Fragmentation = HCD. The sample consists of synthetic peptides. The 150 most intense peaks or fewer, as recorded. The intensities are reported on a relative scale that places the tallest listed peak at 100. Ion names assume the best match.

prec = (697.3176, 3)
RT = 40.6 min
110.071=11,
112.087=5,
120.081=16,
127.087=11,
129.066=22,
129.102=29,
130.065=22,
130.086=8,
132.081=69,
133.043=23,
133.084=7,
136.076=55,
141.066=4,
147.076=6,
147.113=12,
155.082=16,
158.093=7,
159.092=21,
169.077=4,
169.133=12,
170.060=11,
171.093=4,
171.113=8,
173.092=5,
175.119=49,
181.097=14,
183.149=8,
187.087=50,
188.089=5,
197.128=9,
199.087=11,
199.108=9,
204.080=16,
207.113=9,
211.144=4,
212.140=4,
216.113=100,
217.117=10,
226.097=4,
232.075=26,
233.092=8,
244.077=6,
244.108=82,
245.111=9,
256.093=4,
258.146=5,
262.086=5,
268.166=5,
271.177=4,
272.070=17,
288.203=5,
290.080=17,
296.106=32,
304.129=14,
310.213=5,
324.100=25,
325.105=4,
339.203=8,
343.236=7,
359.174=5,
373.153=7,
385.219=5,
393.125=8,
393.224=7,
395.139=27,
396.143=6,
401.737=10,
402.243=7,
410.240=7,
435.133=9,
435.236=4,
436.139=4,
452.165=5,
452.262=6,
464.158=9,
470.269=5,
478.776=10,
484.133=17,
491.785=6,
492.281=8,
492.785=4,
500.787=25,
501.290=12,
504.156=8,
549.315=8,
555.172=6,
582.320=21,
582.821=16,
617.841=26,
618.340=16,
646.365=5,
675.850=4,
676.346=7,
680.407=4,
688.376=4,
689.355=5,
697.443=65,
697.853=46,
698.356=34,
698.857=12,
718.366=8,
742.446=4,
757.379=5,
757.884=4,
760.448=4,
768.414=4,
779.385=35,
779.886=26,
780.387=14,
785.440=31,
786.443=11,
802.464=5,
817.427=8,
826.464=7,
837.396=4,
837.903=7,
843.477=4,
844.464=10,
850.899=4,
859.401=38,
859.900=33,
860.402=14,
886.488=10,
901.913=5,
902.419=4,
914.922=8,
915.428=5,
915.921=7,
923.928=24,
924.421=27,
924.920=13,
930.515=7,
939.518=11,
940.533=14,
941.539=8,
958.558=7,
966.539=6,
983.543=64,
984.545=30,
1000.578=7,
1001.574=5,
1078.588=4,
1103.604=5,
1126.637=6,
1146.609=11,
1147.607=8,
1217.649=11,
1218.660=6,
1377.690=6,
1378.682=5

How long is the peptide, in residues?
Number of residues: 16.

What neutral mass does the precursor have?
Mass (neutral) 2088.931 Da, computed as (m/z − 1.00728) × 3.

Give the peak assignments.
112.087 (immonium R-NH3), 120.081 (immonium F), 133.043 (immonium C(cam)), 136.076 (immonium Y), 158.093 (y(1)-NH3), 159.092 (immonium W), 171.113 (int. PT-CO), 175.119 (y(1)), 181.097 (int. PT-H2O), 199.108 (int. PT), 204.080 (int. C(cam)A-CO), 216.113 (a(2)), 217.117 (a(2) isotope), 226.097 (b(2)-H2O), 232.075 (int. C(cam)A), 244.108 (b(2)), 245.111 (b(2) isotope), 262.086 (int. EC(cam)-CO), 271.177 (y(2)-NH3), 272.070 (int. EC(cam)-H2O), 288.203 (y(2)), 290.080 (int. EC(cam)), 296.106 (int. C(cam)Y-CO), 324.100 (int. C(cam)Y), 325.105 (int. C(cam)Y isotope), 373.153 (b(3)), 385.219 (y(3)-NH3), 393.224 (y(6)-NH3++), 395.139 (int. YC(cam)A), 396.143 (int. YC(cam)A isotope), 401.737 (y(6)++), 402.243 (y(6)++ isotope), 452.262 (y(7)++), 484.133 (int. C(cam)YC(cam)), 491.785 (y(8)-H2O++), 500.787 (y(8)++), 501.290 (y(8)++ isotope), 549.315 (y(4)), 555.172 (int. C(cam)YC(cam)A), 582.320 (y(9)++), 582.821 (y(9)++ isotope), 617.841 (y(10)++), 618.340 (y(10)++ isotope), 779.385 (y(12)++), 779.886 (y(12)++ isotope), 780.387 (y(12)++ 2nd isotope), 785.440 (y(6)-NH3), 786.443 (y(6)-NH3 isotope), 802.464 (y(6)), 859.401 (y(13)++), 859.900 (y(13)++ isotope), 860.402 (y(13)++ 2nd isotope), 886.488 (y(7)-NH3), 914.922 (y(14)-H2O++), 915.428 (y(14)-H2O++ isotope), 915.921 (y(14)-H2O++ 2nd isotope), 923.928 (y(14)++), 924.421 (y(14)++ isotope), 924.920 (y(14)++ 2nd isotope), 983.543 (y(8)-NH3), 984.545 (y(8)-NH3 isotope), 1000.578 (y(8)), 1001.574 (y(8) isotope), 1146.609 (y(9)-NH3), 1147.607 (y(9)-NH3 isotope), 1217.649 (y(10)-NH3), 1218.660 (y(10)-NH3 isotope)

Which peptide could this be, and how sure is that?
GWEC(cam)YC(cam)AYPTPRFNLR, probability 0.99

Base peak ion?
You are looking at a(2) at m/z 216.113, which corresponds to the first 2 residues (GW), charge 1+, minus CO.

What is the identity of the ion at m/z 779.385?
Peak at m/z 779.385, assigned y(12)++: the last 12 residues (YCAYPTPRFNLR), charge 2+.

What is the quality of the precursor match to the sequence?
Compared with the calculated m/z (697.3172), the error amounts to +0.5 ppm.